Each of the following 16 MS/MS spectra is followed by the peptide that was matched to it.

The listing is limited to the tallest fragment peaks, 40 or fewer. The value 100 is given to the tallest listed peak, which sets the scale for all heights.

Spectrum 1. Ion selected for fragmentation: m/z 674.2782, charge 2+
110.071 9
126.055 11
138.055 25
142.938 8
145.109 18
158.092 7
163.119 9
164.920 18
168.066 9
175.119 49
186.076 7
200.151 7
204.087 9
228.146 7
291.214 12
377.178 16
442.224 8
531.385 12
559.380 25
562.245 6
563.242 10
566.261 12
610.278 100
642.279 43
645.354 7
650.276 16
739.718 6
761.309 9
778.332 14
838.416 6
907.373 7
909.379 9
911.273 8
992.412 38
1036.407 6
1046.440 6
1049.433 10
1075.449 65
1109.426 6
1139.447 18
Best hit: (itraq4)-M(ox)M(ox)MQSGESDR
Match confidence: good, 85%
Other possibilities: (itraq4)-M(ox)MM(ox)QSGESDR (speculative, 10%); (itraq4)-MM(ox)M(ox)QSGESDR (speculative, 5%)
Localization is not certain.
Annotated peaks under the best match:
110.071 9 none
126.055 11 none
138.055 25 none
142.938 8 none
145.109 18 tag ion
158.092 7 y1-NH3
163.119 9 none
164.920 18 none
168.066 9 none
175.119 49 y1
186.076 7 none
200.151 7 none
204.087 9 none
228.146 7 none
291.214 12 none
377.178 16 y3
442.224 8 none
531.385 12 none
559.380 25 none
562.245 6 none
563.242 10 y5
566.261 12 none
610.278 100 none
642.279 43 p-CH4SO++
645.354 7 none
650.276 16 y6
739.718 6 none
761.309 9 y7-NH3
778.332 14 y7
838.416 6 none
907.373 7 b7-CH4SO
909.379 9 y8
911.273 8 none
992.412 38 y9-CH4SO
1036.407 6 none
1046.440 6 none
1049.433 10 none
1075.449 65 none
1109.426 6 none
1139.447 18 none

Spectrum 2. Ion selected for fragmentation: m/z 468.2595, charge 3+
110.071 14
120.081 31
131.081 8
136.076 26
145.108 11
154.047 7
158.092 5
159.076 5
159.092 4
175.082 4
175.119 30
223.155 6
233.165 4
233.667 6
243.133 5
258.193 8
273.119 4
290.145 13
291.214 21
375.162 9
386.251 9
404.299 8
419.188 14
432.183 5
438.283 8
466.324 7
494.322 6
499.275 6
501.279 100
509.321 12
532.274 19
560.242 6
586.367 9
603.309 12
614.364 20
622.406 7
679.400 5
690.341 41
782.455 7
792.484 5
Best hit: (itraq4)-LQDIVSALEDR
Match confidence: firm, 99%
Other possibilities: none
Annotated peaks:
110.071 14 none
120.081 31 none
131.081 8 int(SA-CO)
136.076 26 none
145.108 11 tag ion
154.047 7 none
158.092 5 y1-NH3
159.076 5 int(SA)
159.092 4 none
175.082 4 none
175.119 30 y1
223.155 6 none
233.165 4 none
233.667 6 none
243.133 5 int(LE)
258.193 8 b1
273.119 4 y2-NH3
290.145 13 y2
291.214 21 none
375.162 9 none
386.251 9 b2
404.299 8 none
419.188 14 y3
432.183 5 none
438.283 8 none
466.324 7 none
494.322 6 none
499.275 6 none
501.279 100 b3
509.321 12 none
532.274 19 y4
560.242 6 none
586.367 9 a4
603.309 12 y5
614.364 20 b4
622.406 7 none
679.400 5 none
690.341 41 y6
782.455 7 b6-H2O
792.484 5 none

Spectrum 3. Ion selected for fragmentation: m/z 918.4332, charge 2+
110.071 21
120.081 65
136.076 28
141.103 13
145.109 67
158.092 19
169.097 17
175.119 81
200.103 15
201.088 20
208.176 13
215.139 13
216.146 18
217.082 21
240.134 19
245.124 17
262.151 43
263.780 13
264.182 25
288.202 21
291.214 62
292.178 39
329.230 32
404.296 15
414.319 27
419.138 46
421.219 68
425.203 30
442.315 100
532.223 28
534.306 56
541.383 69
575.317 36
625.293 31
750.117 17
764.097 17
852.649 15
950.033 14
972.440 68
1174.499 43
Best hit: (itraq4)-FELQSDFAEFSESR
Match confidence: firm, 99%
Other possibilities: none
Annotated peaks:
110.071 21 none
120.081 65 imm F
136.076 28 none
141.103 13 none
145.109 67 tag ion
158.092 19 y1-NH3
169.097 17 none
175.119 81 y1
200.103 15 none
201.088 20 int(AE)
208.176 13 none
215.139 13 none
216.146 18 none
217.082 21 int(SE)
240.134 19 none
245.124 17 y2-NH3
262.151 43 y2
263.780 13 none
264.182 25 a1
288.202 21 none
291.214 62 none
292.178 39 b1
329.230 32 none
404.296 15 none
414.319 27 none
419.138 46 none
421.219 68 b2
425.203 30 none
442.315 100 none
532.223 28 none
534.306 56 b3
541.383 69 none
575.317 36 none
625.293 31 y5
750.117 17 none
764.097 17 none
852.649 15 none
950.033 14 none
972.440 68 y8
1174.499 43 y10

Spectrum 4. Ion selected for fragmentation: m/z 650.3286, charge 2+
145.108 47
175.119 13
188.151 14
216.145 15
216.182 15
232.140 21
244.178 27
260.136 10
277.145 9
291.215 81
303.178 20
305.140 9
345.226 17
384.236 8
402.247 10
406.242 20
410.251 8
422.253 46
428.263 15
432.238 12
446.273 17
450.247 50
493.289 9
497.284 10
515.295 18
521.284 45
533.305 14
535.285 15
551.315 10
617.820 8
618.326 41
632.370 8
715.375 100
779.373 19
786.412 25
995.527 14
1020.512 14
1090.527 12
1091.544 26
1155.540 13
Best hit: (itraq4)-ASFAPM(ox)EDK(itraq4)
Match confidence: firm, 99%
Other possibilities: none
Annotated peaks:
145.108 47 tag ion
175.119 13 none
188.151 14 a1
216.145 15 b1
216.182 15 none
232.140 21 none
244.178 27 none
260.136 10 none
277.145 9 none
291.215 81 y1
303.178 20 b2
305.140 9 none
345.226 17 none
384.236 8 none
402.247 10 none
406.242 20 y2
410.251 8 none
422.253 46 a3
428.263 15 none
432.238 12 b3-H2O
446.273 17 none
450.247 50 b3
493.289 9 a4
497.284 10 none
515.295 18 none
521.284 45 b4
533.305 14 none
535.285 15 y3
551.315 10 none
617.820 8 none
618.326 41 y4-CH4SO
632.370 8 none
715.375 100 y5-CH4SO
779.373 19 y5
786.412 25 y6-CH4SO
995.527 14 none
1020.512 14 y8-CH4SO
1090.527 12 none
1091.544 26 none
1155.540 13 none

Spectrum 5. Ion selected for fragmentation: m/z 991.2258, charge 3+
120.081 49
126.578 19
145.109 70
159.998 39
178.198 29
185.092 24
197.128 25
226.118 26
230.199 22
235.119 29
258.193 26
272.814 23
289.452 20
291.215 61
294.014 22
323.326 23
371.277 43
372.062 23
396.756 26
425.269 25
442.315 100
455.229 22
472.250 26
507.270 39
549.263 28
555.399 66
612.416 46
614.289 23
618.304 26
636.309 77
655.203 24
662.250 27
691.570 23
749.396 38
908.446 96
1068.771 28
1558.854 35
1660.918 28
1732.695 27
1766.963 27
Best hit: (itraq4)-IIALGPTGAQFLSPVIVEIPHFASHGR
Match confidence: good, 90%
Other possibilities: none
Annotated peaks:
120.081 49 imm F
126.578 19 none
145.109 70 tag ion
159.998 39 none
178.198 29 none
185.092 24 none
197.128 25 none
226.118 26 none
230.199 22 a1
235.119 29 none
258.193 26 b1
272.814 23 none
289.452 20 none
291.215 61 none
294.014 22 none
323.326 23 none
371.277 43 b2
372.062 23 none
396.756 26 none
425.269 25 none
442.315 100 b3
455.229 22 none
472.250 26 none
507.270 39 none
549.263 28 none
555.399 66 b4
612.416 46 b5
614.289 23 none
618.304 26 none
636.309 77 none
655.203 24 none
662.250 27 none
691.570 23 none
749.396 38 none
908.446 96 y8
1068.771 28 none
1558.854 35 y14
1660.918 28 none
1732.695 27 none
1766.963 27 none

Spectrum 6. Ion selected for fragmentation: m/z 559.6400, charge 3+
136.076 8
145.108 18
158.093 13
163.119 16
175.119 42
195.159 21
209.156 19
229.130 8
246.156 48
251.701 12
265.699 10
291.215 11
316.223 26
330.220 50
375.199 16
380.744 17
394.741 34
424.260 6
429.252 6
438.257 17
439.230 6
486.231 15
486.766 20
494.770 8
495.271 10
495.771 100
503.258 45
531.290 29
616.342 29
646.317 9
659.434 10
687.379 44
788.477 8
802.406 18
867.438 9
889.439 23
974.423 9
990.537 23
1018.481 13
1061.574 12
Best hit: (itraq4)-K(itraq4)LEESDALQEAR
Match confidence: firm, 99%
Other possibilities: none
Annotated peaks:
136.076 8 none
145.108 18 tag ion
158.093 13 y1-NH3
163.119 16 none
175.119 42 y1
195.159 21 none
209.156 19 b1++
229.130 8 y2-NH3
246.156 48 y2
251.701 12 none
265.699 10 b2++
291.215 11 none
316.223 26 none
330.220 50 b3++
375.199 16 y3
380.744 17 none
394.741 34 b4++
424.260 6 none
429.252 6 b5-H2O++
438.257 17 b5++
439.230 6 none
486.231 15 y4-NH3
486.766 20 b6-H2O++
494.770 8 none
495.271 10 none
495.771 100 b6++
503.258 45 y4
531.290 29 b7++
616.342 29 y5
646.317 9 none
659.434 10 b3
687.379 44 y6
788.477 8 b4
802.406 18 y7
867.438 9 none
889.439 23 y8
974.423 9 none
990.537 23 b6
1018.481 13 y9
1061.574 12 b7

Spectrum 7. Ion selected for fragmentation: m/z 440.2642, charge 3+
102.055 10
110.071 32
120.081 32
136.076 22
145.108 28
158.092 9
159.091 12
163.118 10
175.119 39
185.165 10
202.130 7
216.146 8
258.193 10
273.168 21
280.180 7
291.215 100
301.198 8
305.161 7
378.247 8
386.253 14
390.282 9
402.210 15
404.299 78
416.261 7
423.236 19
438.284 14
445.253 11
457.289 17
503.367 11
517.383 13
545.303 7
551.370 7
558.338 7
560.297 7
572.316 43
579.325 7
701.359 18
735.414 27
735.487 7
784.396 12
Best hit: (itraq4)-QLADETLLK(itraq4)
Match confidence: firm, 99%
Other possibilities: none
Annotated peaks:
102.055 10 imm E
110.071 32 none
120.081 32 none
136.076 22 none
145.108 28 tag ion
158.092 9 none
159.091 12 none
163.118 10 none
175.119 39 none
185.165 10 none
202.130 7 none
216.146 8 none
258.193 10 none
273.168 21 b1
280.180 7 none
291.215 100 y1
301.198 8 none
305.161 7 none
378.247 8 none
386.253 14 b2
390.282 9 none
402.210 15 none
404.299 78 y2
416.261 7 none
423.236 19 y6-NH3++
438.284 14 none
445.253 11 none
457.289 17 b3
503.367 11 none
517.383 13 y3
545.303 7 none
551.370 7 none
558.338 7 none
560.297 7 none
572.316 43 b4
579.325 7 none
701.359 18 b5
735.414 27 none
735.487 7 none
784.396 12 b6-H2O

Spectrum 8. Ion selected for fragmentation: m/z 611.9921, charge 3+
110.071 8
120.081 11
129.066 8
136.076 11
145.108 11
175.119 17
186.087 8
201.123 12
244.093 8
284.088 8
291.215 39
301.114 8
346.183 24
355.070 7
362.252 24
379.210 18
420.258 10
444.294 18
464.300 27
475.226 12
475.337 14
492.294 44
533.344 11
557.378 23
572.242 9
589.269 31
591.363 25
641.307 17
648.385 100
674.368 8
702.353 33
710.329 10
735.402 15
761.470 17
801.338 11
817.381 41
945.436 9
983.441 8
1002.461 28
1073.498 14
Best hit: (itraq4)-FSLVGIAGQDLNEGNR
Match confidence: firm, 99%
Other possibilities: none
Annotated peaks:
110.071 8 none
120.081 11 imm F
129.066 8 int(AG)
136.076 11 none
145.108 11 tag ion
175.119 17 y1
186.087 8 int(GQ)
201.123 12 int(SL)
244.093 8 int(QD)
284.088 8 none
291.215 39 none
301.114 8 int(GQD)
346.183 24 y3
355.070 7 none
362.252 24 none
379.210 18 b2
420.258 10 none
444.294 18 none
464.300 27 a3
475.226 12 y4
475.337 14 none
492.294 44 b3
533.344 11 none
557.378 23 none
572.242 9 y5-NH3
589.269 31 y5
591.363 25 b4
641.307 17 none
648.385 100 b5
674.368 8 none
702.353 33 y6
710.329 10 none
735.402 15 none
761.470 17 b6
801.338 11 none
817.381 41 y7
945.436 9 y8
983.441 8 none
1002.461 28 y9
1073.498 14 y10

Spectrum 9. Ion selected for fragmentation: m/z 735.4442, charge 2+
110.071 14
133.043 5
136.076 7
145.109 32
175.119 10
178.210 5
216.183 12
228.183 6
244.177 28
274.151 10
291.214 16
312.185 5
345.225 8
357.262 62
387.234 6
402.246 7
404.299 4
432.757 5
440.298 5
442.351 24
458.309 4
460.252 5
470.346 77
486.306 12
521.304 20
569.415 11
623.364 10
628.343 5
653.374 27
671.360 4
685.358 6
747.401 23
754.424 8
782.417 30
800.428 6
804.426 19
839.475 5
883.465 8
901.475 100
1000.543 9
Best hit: (itraq4)-VLLVPGPEK(itraq4)ET
Match confidence: firm, 99%
Other possibilities: none
Annotated peaks:
110.071 14 none
133.043 5 none
136.076 7 none
145.109 32 tag ion
175.119 10 none
178.210 5 none
216.183 12 a1
228.183 6 none
244.177 28 b1
274.151 10 none
291.214 16 none
312.185 5 none
345.225 8 none
357.262 62 b2
387.234 6 none
402.246 7 int(EK(itraq4))
404.299 4 none
432.757 5 none
440.298 5 none
442.351 24 a3
458.309 4 none
460.252 5 none
470.346 77 b3
486.306 12 none
521.304 20 y3
569.415 11 b4
623.364 10 none
628.343 5 int(PEK(itraq4)E)
653.374 27 int(PGPEK(itraq4))
671.360 4 none
685.358 6 none
747.401 23 y5
754.424 8 none
782.417 30 int(PGPEK(itraq4)E)
800.428 6 none
804.426 19 y6
839.475 5 none
883.465 8 y7-H2O
901.475 100 y7
1000.543 9 y8

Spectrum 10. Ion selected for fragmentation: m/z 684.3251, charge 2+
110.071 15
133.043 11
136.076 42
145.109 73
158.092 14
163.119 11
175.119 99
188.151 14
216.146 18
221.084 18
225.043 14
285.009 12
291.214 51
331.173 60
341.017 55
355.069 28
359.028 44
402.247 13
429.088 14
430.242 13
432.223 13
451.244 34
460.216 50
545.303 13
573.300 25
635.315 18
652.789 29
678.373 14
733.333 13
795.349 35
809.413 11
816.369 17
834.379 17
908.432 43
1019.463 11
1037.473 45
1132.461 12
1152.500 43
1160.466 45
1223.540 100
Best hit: (itraq4)-ADELC(cam)TMVER
Match confidence: firm, 99%
Other possibilities: none
Annotated peaks:
110.071 15 none
133.043 11 imm C(cam)
136.076 42 none
145.109 73 tag ion
158.092 14 y1-NH3
163.119 11 none
175.119 99 y1
188.151 14 a1
216.146 18 b1
221.084 18 none
225.043 14 none
285.009 12 none
291.214 51 none
331.173 60 b2
341.017 55 none
355.069 28 none
359.028 44 none
402.247 13 none
429.088 14 none
430.242 13 none
432.223 13 a3
451.244 34 none
460.216 50 b3
545.303 13 a4
573.300 25 b4
635.315 18 y5
652.789 29 none
678.373 14 none
733.333 13 b5
795.349 35 y6
809.413 11 none
816.369 17 b6-H2O
834.379 17 b6
908.432 43 y7
1019.463 11 y8-H2O
1037.473 45 y8
1132.461 12 none
1152.500 43 y9
1160.466 45 none
1223.540 100 none

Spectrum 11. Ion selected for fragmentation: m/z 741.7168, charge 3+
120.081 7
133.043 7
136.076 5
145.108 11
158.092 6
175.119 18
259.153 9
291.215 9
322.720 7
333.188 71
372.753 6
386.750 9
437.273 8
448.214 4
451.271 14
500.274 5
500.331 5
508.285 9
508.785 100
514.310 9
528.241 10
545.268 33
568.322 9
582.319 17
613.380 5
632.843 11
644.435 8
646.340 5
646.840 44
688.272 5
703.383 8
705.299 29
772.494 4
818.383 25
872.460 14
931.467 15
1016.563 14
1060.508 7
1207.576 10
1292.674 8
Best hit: (itraq4)-NLK(itraq4)QEDFELLC(cam)PDGTR
Match confidence: firm, 99%
Other possibilities: none
Annotated peaks:
120.081 7 imm F
133.043 7 imm C(cam)
136.076 5 none
145.108 11 tag ion
158.092 6 y1-NH3
175.119 18 y1
259.153 9 b1
291.215 9 none
322.720 7 b3++
333.188 71 y3
372.753 6 none
386.750 9 b4++
437.273 8 none
448.214 4 y4
451.271 14 b5++
500.274 5 b6-NH3++
500.331 5 none
508.285 9 none
508.785 100 b6++
514.310 9 none
528.241 10 y5-NH3
545.268 33 y5
568.322 9 none
582.319 17 b7++
613.380 5 none
632.843 11 none
644.435 8 b3
646.340 5 none
646.840 44 b8++
688.272 5 y6-NH3
703.383 8 b9++
705.299 29 y6
772.494 4 b4
818.383 25 y7
872.460 14 none
931.467 15 y8
1016.563 14 b6
1060.508 7 y9
1207.576 10 y10
1292.674 8 b8

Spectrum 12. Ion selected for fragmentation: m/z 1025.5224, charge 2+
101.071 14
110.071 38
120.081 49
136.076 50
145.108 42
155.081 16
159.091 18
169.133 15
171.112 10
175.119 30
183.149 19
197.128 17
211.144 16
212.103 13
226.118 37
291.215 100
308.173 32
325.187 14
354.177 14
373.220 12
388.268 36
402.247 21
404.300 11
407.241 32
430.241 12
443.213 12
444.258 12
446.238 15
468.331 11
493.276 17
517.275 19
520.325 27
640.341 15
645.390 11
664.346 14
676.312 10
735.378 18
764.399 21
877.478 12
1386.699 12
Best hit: (itraq4)-YVLWVDDDFLFSDK(itraq4)
Match confidence: good, 90%
Other possibilities: none
Annotated peaks:
101.071 14 none
110.071 38 none
120.081 49 imm F
136.076 50 imm Y
145.108 42 tag ion
155.081 16 none
159.091 18 imm W
169.133 15 none
171.112 10 none
175.119 30 none
183.149 19 none
197.128 17 none
211.144 16 none
212.103 13 none
226.118 37 none
291.215 100 y1
308.173 32 b1
325.187 14 none
354.177 14 none
373.220 12 none
388.268 36 none
402.247 21 none
404.300 11 none
407.241 32 b2
430.241 12 none
443.213 12 none
444.258 12 none
446.238 15 none
468.331 11 none
493.276 17 y3
517.275 19 none
520.325 27 b3
640.341 15 y4
645.390 11 none
664.346 14 none
676.312 10 none
735.378 18 none
764.399 21 none
877.478 12 none
1386.699 12 none

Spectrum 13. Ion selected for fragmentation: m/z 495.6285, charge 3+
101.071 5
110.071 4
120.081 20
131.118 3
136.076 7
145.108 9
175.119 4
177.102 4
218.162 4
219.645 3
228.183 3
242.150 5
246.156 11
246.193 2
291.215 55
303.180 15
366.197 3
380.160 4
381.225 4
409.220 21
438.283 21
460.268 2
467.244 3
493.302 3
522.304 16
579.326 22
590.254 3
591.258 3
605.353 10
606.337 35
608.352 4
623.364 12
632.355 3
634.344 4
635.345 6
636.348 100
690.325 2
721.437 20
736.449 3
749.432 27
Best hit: (itraq4)-TYLGGIIQGFK(itraq4)
Match confidence: firm, 99%
Other possibilities: none
Annotated peaks:
101.071 5 imm Q
110.071 4 none
120.081 20 imm F
131.118 3 none
136.076 7 imm Y
145.108 9 tag ion
175.119 4 none
177.102 4 none
218.162 4 a1
219.645 3 y2++
228.183 3 none
242.150 5 int(IQ)
246.156 11 b1
246.193 2 none
291.215 55 y1
303.180 15 none
366.197 3 none
380.160 4 none
381.225 4 a2
409.220 21 b2
438.283 21 y2
460.268 2 none
467.244 3 none
493.302 3 none
522.304 16 b3
579.326 22 b4
590.254 3 none
591.258 3 none
605.353 10 y4-H2O
606.337 35 y4-NH3
608.352 4 a5
623.364 12 y4
632.355 3 none
634.344 4 none
635.345 6 none
636.348 100 b5
690.325 2 none
721.437 20 a6
736.449 3 y5
749.432 27 b6

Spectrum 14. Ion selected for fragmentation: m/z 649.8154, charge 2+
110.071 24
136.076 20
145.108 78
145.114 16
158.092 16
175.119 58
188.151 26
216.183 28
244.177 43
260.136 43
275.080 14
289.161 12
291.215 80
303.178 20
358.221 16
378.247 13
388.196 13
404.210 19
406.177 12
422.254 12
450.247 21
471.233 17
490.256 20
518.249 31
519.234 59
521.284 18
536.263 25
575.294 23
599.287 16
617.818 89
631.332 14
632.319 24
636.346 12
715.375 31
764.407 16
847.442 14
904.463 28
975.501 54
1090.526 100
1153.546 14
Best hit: (itraq4)-DAGM(ox)QLQGYR
Match confidence: firm, 99%
Other possibilities: none
Annotated peaks:
110.071 24 none
136.076 20 imm Y
145.108 78 tag ion
145.114 16 none
158.092 16 y1-NH3
175.119 58 y1
188.151 26 none
216.183 28 none
244.177 43 none
260.136 43 b1
275.080 14 none
289.161 12 none
291.215 80 none
303.178 20 a2
358.221 16 none
378.247 13 none
388.196 13 b3
404.210 19 none
406.177 12 none
422.254 12 none
450.247 21 none
471.233 17 b4-CH4SO
490.256 20 none
518.249 31 none
519.234 59 none
521.284 18 none
536.263 25 none
575.294 23 none
599.287 16 b5-CH4SO
617.818 89 p-CH4SO++
631.332 14 none
632.319 24 none
636.346 12 y5
715.375 31 none
764.407 16 y6
847.442 14 y7-CH4SO
904.463 28 y8-CH4SO
975.501 54 y9-CH4SO
1090.526 100 none
1153.546 14 none

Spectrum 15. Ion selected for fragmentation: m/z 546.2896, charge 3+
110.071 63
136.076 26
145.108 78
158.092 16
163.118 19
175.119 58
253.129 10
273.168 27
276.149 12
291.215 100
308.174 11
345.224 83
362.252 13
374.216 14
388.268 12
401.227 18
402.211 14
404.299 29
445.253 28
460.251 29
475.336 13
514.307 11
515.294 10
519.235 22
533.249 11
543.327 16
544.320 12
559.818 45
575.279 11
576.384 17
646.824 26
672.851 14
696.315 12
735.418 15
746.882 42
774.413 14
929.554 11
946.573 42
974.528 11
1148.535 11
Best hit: (itraq4)-MQDTGLK(itraq4)DDIGR
Match confidence: firm, 99%
Other possibilities: none
Annotated peaks:
110.071 63 none
136.076 26 none
145.108 78 tag ion
158.092 16 y1-NH3
163.118 19 none
175.119 58 y1
253.129 10 none
273.168 27 none
276.149 12 b1
291.215 100 none
308.174 11 none
345.224 83 y3
362.252 13 none
374.216 14 none
388.268 12 none
401.227 18 none
402.211 14 none
404.299 29 none
445.253 28 none
460.251 29 y4
475.336 13 none
514.307 11 none
515.294 10 none
519.235 22 b3
533.249 11 none
543.327 16 none
544.320 12 none
559.818 45 y9++
575.279 11 y5
576.384 17 none
646.824 26 b9++
672.851 14 y11-NH3++
696.315 12 none
735.418 15 none
746.882 42 none
774.413 14 none
929.554 11 none
946.573 42 none
974.528 11 none
1148.535 11 none

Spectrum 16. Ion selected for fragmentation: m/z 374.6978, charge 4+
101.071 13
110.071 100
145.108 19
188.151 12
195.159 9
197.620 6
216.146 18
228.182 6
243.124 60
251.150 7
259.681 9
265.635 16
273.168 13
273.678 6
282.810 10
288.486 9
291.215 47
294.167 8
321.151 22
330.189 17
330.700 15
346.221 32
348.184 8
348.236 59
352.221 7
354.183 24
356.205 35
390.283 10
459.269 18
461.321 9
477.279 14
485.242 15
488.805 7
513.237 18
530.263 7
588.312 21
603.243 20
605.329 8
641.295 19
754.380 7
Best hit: (itraq4)-AC(cam)HQLHQEGK(itraq4)
Match confidence: firm, 99%
Other possibilities: none
Annotated peaks:
101.071 13 imm Q
110.071 100 imm H
145.108 19 tag ion
188.151 12 a1
195.159 9 none
197.620 6 none
216.146 18 b1
228.182 6 none
243.124 60 none
251.150 7 int(LH)
259.681 9 none
265.635 16 none
273.168 13 none
273.678 6 none
282.810 10 none
288.486 9 none
291.215 47 y1
294.167 8 y4-H2O++
321.151 22 b4++
330.189 17 none
330.700 15 none
346.221 32 none
348.184 8 a2
348.236 59 y2
352.221 7 none
354.183 24 none
356.205 35 none
390.283 10 none
459.269 18 y3-H2O
461.321 9 none
477.279 14 y3
485.242 15 a3
488.805 7 none
513.237 18 b3
530.263 7 none
588.312 21 y4-NH3
603.243 20 none
605.329 8 none
641.295 19 b4
754.380 7 b5

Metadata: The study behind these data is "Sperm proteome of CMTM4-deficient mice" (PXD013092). The material is from Mus musculus. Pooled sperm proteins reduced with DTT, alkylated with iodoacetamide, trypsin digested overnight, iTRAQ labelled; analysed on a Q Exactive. Experimental condition: material: sperm; itraq mix: Cmtm4 knockout and wild type. Enzyme: trypsin. Instrument for these spectra: Q Exactive.